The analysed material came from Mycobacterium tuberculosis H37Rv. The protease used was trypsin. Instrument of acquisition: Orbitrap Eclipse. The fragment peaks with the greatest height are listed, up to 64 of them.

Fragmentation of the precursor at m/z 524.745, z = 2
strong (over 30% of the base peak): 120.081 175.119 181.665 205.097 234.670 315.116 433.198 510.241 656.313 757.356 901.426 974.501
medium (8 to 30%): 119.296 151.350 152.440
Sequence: FGSTTENHR [99%]
Share of listed intensity explained: 46% | Bonds covered: 5 of 8 | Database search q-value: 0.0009 | Measured neutral mass: 1047.475 Da | Order taken from the database: T5-H8
Annotation:
175.119,y1
656.313,y5
757.356,y6
901.426,y8
205.097,b2
120.081,immonium F